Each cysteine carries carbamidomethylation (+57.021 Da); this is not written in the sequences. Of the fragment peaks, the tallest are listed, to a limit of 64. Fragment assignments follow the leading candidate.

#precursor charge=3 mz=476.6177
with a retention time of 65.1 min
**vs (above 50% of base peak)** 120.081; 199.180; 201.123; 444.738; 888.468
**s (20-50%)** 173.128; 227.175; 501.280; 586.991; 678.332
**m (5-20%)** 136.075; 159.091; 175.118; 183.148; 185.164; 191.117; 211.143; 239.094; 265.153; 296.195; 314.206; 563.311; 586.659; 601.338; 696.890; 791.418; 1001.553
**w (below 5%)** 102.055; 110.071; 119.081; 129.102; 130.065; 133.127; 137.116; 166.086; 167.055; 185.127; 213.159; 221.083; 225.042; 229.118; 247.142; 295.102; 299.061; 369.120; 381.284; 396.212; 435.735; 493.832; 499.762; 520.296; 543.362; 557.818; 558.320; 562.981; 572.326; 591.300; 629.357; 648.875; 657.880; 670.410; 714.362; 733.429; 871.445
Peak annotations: 888.468 -> y7, 444.738 -> y7 2+, 199.180 -> a2, 201.123 -> int(LS), 173.128 -> int(LS-CO), 678.332 -> y5, 501.280 -> y8 2+, 227.175 -> b2, 601.338 -> y10 2+, 791.418 -> y6, 183.148 -> int(LP-CO), 296.195 -> b3-H2O, 314.206 -> b3, 175.118 -> y1, 211.143 -> int(LP), 1001.553 -> y8, 591.300 -> y4, 871.445 -> y7-NH3, 396.212 -> y6 2+, 435.735 -> y7-H2O 2+, 657.880 -> y11 2+, 648.875 -> y11-H2O 2+, 558.320 -> y9 2+ M+1, 557.818 -> y9 2+, 714.362 -> int(PLSCQK)
Assignment: LLSLLPLSCQKR
Confidence: 99%
PTMs: only the fixed ones
Chemical formula: C63H114N18O17S
Monoisotopic mass: 1426.8330 Da
Precursor error: -1.2 ppm
Protein: Sodium-dependent multivitamin transporter (SLC5A6, Q9Y289)
Position in protein: 569-580
Measured neutral mass: 1426.831 Da
Residues whose order the peaks leave open: C9-K11

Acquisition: The sample comes from Homo sapiens. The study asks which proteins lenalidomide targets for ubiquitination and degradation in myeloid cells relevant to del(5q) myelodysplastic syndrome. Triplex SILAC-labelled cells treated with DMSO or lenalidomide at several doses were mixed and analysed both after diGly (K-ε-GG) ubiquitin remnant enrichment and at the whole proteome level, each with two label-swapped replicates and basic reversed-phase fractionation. Conditions of this sample: extract: whole proteome; method: triplex SILAC (light/medium/heavy), basic reversed-phase fractionation, Q Exactive; silac mix: light lenalidomide 1 uM, medium lenalidomide 10 uM, heavy DMSO; fraction: 12. Digest: trypsin. Fragmented by HCD.